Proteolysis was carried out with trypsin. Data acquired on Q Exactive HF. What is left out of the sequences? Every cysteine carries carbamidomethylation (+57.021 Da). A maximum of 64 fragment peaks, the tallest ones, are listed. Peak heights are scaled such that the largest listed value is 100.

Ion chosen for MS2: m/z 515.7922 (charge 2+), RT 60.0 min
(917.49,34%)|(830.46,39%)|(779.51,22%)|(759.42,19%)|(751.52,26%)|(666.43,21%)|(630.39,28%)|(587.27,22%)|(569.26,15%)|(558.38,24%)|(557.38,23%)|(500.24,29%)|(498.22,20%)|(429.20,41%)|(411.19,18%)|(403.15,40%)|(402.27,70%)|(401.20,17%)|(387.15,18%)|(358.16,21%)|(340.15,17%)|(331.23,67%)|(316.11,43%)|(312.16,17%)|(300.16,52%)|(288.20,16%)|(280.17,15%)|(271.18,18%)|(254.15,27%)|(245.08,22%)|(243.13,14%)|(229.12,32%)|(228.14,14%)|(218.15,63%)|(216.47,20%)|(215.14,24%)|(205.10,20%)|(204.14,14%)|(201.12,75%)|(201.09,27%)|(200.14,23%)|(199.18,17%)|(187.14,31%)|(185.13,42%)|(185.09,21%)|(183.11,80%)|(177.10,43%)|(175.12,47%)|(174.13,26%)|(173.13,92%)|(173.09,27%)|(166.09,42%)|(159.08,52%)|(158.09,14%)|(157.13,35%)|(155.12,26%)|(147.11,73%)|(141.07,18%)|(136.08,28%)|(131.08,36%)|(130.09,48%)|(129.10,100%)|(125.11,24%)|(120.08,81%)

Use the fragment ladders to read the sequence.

Neutral mass 1029.570 Da (precursor m/z 515.7922, 2+).

y series, read from the C-terminus, starting from water plus a proton (19.018):
y1 147.11: +128.09 = K
y2 218.15: +71.04 = A
y3 331.23: +113.08 = L/I
y4 402.27: +71.04 = A
y6 630.39: +228.12 = a mass that would fit D + L/I, or E + V
y7 759.42: +129.03 = E
y8 830.46: +71.04 = A
y9 917.49: +87.03 = S
Whole peptide (MH+) minus the last y ion: 113.09 = L/I

b series | from N-terminus | start H+ (1.007):
b2 201.12: +200.11 = a mass that would fit L/I + S, or T + V
b4 401.20: +200.08 = a mass that would fit A + E

That gives LSAE<gap 228.12>ALAK; these steps do not settle the rest. L is written for L/I.

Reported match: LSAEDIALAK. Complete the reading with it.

- DI: calculated 228.111, observed 228.12
Calculated mass 1029.571 Da; observed 1029.570 Da.

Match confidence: 99%
Interpreted peaks:
- y1-H2O, 129.10
- a2, 173.13
- b2-H2O, 183.11
- b2, 201.12
- y1, 147.11
- y4, 402.27
- y3, 331.23
- y2, 218.15
- internal DIA, 300.16
- y1-NH3, 130.09
- internal AED, 316.11
- internal AEDI, 429.20
- internal SAED, 403.15
- y8, 830.46
- y9, 917.49
- y6, 630.39
- b3-H2O, 254.15
- y2-H2O, 200.14
- internal EDI, 358.16
- b5-H2O, 498.22
- y7, 759.42
- internal EDI-H2O, 340.15
- b4, 401.20